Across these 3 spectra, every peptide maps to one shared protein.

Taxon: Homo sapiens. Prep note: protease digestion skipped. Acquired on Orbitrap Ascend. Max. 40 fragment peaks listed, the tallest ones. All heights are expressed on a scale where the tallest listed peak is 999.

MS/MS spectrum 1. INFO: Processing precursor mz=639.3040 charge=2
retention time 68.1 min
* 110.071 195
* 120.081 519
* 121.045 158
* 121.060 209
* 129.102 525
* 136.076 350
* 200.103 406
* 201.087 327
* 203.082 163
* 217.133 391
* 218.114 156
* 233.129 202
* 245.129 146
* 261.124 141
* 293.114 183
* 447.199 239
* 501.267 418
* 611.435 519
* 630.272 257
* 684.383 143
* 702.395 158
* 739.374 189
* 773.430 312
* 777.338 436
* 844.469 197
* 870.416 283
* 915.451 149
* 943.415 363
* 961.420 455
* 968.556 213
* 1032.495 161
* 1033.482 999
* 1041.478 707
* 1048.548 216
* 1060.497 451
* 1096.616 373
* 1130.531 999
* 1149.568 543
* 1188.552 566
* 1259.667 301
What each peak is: y(2)+ +QA = 218.114, y(5)+ +PSV = 501.267, y(7)+ +TH = 739.374, y(8)+ +M = 870.416, y(9)+ +Y = 1033.482, y(10)+ +P = 1130.531, b(2)+ +FP = 245.129, b(6)+ = 777.338, b(8)+ +PS = 961.420, b(9)+ +V = 1060.497, b(10)+ +Q = 1188.552, y(2)-H2O+ = 200.103, y(2)-NH3+ = 201.087, b(8)-H2O+ = 943.415, a(2)+ = 217.133, a(9)+ = 1032.495, internal-PY-CO = 233.129, internal-PY = 261.124, internal-PYMTH = 630.272, imm. H = 110.071, imm. F = 120.081, imm. Y = 136.076
Shortlist:
- FPYMTHPSVQA - almost certain, 99%
Likely interfering peptide: KTFEIIVHQY (2+), giving y(3)+ = 447.199, b(8)+ = 968.556, y(8)+ = 1048.548, b(9)+ = 1096.616

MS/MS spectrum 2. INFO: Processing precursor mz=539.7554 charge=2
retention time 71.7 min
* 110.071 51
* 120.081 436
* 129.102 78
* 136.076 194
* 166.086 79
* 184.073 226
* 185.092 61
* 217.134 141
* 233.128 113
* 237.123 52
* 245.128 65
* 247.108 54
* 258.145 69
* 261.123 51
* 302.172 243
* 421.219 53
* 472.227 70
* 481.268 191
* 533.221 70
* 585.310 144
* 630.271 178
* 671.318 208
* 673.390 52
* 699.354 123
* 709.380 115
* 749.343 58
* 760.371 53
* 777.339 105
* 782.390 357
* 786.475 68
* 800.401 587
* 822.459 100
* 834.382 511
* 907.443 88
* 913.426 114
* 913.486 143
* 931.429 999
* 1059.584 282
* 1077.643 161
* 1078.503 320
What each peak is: y(3)+ +PSV = 302.172, y(6)+ +MTH = 671.318, y(7)+ +Y = 834.382, y(8)+ +P = 931.429, b(2)+ +FP = 245.128, b(6)+ = 777.339, y(4)-H2O+ = 421.219, y(8)-H2O+ = 913.426, a(2)+ = 217.134, a(6)+ = 749.343, parent+ = 1078.503, internal-PS = 185.092, internal-PY-CO = 233.128, internal-PY = 261.123, internal-YMTH = 533.221, internal-PYMTH = 630.271, imm. H = 110.071, imm. F = 120.081, imm. Y = 136.076
Shortlist:
- FPYMTHPSV - almost certain, 99%

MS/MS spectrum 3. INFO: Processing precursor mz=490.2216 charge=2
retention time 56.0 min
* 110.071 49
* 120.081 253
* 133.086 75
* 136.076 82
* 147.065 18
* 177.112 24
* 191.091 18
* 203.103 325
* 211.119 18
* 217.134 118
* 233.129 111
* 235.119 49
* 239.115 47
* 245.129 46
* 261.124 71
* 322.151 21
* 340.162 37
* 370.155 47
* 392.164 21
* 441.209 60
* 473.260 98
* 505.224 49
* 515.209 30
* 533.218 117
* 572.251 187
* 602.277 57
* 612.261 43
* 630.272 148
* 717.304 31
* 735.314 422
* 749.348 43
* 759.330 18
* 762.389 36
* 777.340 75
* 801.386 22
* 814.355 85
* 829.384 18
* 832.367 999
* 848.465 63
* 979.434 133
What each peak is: y(2)+ +PS = 203.103, y(3)+ +H = 340.162, y(4)+ +T = 441.209, y(5)+ +M = 572.251, y(6)+ +Y = 735.314, y(7)+ +P = 832.367, b(2)+ +FP = 245.129, b(6)+ = 777.340, y(3)-H2O+ = 322.151, y(6)-H2O+ = 717.304, y(7)-H2O+ = 814.355, b(6)-H2O+ = 759.330, a(2)+ = 217.134, a(6)+ = 749.348, parent+ = 979.434, internal-TH-CO = 211.119, internal-PY-CO = 233.129, internal-HP = 235.119, internal-TH = 239.115, internal-PY = 261.124, internal-MTH = 370.155, internal-PYM = 392.164, internal-YMTH = 533.218, internal-PYMTH = 630.272, imm. H = 110.071, imm. F = 120.081, imm. Y = 136.076
Shortlist:
- FPYMTHPS - almost certain, 99%

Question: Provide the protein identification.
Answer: Ataxin-2 (ATXN2, Q99700).

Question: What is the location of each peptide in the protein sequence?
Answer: FPYMTHPS (1297-1304), FPYMTHPSV (1297-1305), FPYMTHPSVQA (1297-1307).

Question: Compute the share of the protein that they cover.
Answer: 1% of the sequence (11 out of 1313 residues).